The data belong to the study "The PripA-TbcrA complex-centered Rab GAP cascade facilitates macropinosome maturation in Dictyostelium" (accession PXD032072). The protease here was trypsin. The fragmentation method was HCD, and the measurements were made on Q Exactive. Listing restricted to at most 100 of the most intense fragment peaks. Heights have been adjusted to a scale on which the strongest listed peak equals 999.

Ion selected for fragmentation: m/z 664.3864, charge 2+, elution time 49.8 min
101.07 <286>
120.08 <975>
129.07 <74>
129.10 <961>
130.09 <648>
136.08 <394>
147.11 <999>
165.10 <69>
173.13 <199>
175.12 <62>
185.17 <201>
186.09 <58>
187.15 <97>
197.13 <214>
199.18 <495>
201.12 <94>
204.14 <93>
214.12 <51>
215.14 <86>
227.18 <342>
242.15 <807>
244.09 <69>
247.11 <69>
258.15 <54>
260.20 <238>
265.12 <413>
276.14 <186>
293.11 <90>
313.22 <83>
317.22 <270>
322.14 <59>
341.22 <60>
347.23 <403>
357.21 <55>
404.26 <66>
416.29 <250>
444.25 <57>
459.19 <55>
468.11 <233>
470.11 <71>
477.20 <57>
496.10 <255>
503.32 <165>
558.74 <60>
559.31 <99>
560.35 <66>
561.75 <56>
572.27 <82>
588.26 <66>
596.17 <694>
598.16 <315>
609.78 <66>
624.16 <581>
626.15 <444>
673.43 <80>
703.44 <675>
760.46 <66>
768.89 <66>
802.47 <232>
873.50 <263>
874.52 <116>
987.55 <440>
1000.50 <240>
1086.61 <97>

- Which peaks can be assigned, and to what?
  147.11: y(1) | 260.20: y(2) | 317.22: y(3) | 416.29: y(4) | 802.47: y(8) | 873.50: y(9) | 987.55: y(10) | 1086.61: y(11) | 129.07: b(2) | 242.15: b(3) | 341.22: b(4) | 129.10: y(1)-H2O | 130.09: y(1)-NH3 | 101.07: a(2) | 313.22: a(4)

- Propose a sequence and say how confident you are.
  GALVNASDAIVGLK
Est. probability: 0.99

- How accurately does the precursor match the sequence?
  The calculated value is m/z 664.3826, and the resulting error is +5.7 ppm.

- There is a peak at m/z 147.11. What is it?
  At m/z 147.11: y(1), corresponding to the last residue (K), charge 1+.

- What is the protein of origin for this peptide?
  Putative D-lactate dehydrogenase (ldhA, Q54UF7), residues 236 to 249.